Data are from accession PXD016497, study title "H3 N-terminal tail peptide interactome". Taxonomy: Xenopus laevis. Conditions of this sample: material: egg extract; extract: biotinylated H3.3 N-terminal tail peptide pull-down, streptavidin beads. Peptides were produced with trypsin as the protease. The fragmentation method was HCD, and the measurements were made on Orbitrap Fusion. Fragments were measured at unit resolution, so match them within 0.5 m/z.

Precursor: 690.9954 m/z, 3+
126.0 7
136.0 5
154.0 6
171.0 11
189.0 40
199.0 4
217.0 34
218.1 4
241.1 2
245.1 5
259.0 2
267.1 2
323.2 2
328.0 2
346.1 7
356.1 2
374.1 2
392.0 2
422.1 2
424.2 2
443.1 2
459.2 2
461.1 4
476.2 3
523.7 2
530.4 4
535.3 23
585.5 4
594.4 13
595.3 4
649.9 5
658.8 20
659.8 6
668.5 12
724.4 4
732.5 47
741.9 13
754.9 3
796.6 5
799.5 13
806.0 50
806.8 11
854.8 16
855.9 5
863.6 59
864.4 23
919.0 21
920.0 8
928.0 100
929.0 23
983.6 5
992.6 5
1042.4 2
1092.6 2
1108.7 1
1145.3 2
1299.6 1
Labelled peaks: 530.4: y9^2+, 594.4: y10^2+, 658.8: y11^2+, 732.5: y12^2+, 806.0: y13^2+, 863.6: y14^2+, 928.0: y15^2+, 992.6: y16^2+, 217.0: b2, 346.1: b3, 461.1: b4, 799.5: y7-H2O, 649.9: y11-H2O^2+, 983.6: y16-H2O^2+, 199.0: b2-H2O, 189.0: a2
Peptide: SEEDFFEQLESARREAK (almost certain)
Modified residues: none
Molecular formula: C88H135N25O33
Monoisotopic mass: 2069.9654 Da
Share of listed intensity explained: 62%
Precursor neutral mass: 2069.964 Da